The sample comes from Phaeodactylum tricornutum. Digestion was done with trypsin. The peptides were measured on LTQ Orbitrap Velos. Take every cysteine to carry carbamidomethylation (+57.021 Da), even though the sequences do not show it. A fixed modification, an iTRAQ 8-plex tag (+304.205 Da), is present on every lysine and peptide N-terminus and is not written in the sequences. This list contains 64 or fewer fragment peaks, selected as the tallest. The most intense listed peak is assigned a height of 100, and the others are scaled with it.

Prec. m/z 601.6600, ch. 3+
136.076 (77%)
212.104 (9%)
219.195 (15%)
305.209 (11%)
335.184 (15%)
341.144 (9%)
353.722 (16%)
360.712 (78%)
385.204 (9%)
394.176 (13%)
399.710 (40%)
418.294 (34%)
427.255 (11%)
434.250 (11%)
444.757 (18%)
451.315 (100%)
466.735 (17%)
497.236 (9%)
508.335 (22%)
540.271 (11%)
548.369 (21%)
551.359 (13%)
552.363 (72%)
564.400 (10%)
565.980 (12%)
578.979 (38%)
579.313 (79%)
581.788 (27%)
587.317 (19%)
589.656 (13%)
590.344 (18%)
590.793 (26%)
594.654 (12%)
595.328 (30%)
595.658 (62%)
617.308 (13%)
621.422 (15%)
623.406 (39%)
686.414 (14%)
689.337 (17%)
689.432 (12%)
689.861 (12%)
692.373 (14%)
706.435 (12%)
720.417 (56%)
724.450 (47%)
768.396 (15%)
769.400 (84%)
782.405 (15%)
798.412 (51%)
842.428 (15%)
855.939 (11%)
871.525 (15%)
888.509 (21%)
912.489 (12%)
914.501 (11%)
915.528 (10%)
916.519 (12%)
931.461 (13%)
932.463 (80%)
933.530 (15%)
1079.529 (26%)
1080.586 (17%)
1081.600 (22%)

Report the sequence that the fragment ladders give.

At charge 3+, a precursor m/z of 601.6600 gives a neutral mass of 1801.958 Da.

Take water plus a proton (19.018) as the start and read the y series from the C-terminus:
y1 451.315: +432.297 = K(+304.21)
y2 552.363: +101.048 = T
y3 623.406: +71.043 = A
y4 724.450: +101.044 = T
y5 871.525: +147.075 = F
Between the last y ion and the whole peptide (MH+): 931.44 = a gap that this step does not resolve

b ions: N-terminus first, starting mass one proton (1.007):
b 769.400: +768.393 = a gap that this step does not resolve
b 932.463: +163.063 = Y
b 1079.529: +147.066 = F

Result: [768.393 Da]YFTATK, incomplete where a mass is shown.

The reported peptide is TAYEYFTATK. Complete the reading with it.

768.393 Da is (+304.21)-TAYE, whose residues add up to 768.396.
Calculated mass 1801.971 Da; observed 1801.958 Da.

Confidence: secure, 99%
Peak labels: 451.315 y1 | 769.400 b4 | 932.463 b5 | 136.076 immonium Y | 552.363 y2 | 595.658 precursor-H2O(3+) | 724.450 y4 | 623.406 y3 | 1079.529 b6 | 353.722 y4-H2O(2+) | 871.525 y5 | 706.435 y4-H2O | 305.209 cleaved tag | 427.255 y5-H2O(2+)